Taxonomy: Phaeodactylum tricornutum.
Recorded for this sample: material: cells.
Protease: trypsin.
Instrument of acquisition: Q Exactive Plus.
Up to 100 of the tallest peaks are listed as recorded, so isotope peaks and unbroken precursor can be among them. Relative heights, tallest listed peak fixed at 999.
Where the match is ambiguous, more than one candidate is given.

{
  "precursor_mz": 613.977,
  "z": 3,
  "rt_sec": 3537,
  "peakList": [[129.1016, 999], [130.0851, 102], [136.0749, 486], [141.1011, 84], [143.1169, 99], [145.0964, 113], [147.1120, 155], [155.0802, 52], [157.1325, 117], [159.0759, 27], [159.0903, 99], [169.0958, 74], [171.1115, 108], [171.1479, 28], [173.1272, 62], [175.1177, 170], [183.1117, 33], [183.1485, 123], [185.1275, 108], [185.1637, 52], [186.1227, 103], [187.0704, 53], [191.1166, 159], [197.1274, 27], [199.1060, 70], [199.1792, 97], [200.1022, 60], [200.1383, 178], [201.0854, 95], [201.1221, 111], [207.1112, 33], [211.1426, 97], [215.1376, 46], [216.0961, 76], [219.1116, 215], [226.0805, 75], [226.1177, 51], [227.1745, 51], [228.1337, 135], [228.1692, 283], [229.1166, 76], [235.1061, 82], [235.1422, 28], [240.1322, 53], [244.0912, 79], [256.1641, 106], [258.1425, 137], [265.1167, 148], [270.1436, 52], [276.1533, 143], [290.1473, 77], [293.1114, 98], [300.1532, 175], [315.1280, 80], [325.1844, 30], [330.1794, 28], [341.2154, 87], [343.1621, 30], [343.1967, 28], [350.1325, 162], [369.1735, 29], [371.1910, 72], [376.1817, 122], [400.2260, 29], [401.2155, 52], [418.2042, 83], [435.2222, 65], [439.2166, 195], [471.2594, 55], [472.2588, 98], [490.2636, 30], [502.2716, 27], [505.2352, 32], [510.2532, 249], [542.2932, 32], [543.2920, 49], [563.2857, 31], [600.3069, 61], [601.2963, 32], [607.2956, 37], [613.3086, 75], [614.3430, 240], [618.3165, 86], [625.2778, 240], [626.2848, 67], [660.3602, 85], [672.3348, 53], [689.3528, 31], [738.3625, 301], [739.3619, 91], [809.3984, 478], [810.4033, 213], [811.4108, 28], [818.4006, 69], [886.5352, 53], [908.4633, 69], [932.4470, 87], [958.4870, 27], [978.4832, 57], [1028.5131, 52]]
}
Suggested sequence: FAAQSLAENVALDAYEK - 99%
Monoisotopic mass: 1838.9050 Da; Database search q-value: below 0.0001; Taxon: Phaeodactylum tricornutum; Neutral mass: 1838.909 Da; Order not shown by the fragments: F1-A2
Annotation:
129.1016 → y1-H2O+
130.0851 → y1-NH3+
136.0749 → imm. Y
147.1120 → y1+
191.1166 → a2+
219.1116 → b2+
258.1425 → y2-H2O+
276.1533 → y2+
290.1473 → b3+
300.1532 → internal ALD
315.1280 → internal AEN
350.1325 → internal DAY
371.1910 → internal ALDA
418.2042 → b4+
439.2166 → y3+
505.2352 → b5+
510.2532 → y4+
600.3069 → b6-H2O+
601.2963 → b6-NH3+
618.3165 → b6+
625.2778 → y5+
626.2848 → y5+ isotope
672.3348 → b7-NH3+
689.3528 → b7+
738.3625 → y6+
739.3619 → y6+ isotope
809.3984 → y7+
810.4033 → y7+ isotope
811.4108 → y7+ 2nd isotope
818.4006 → b8+
908.4633 → y8+
932.4470 → b9+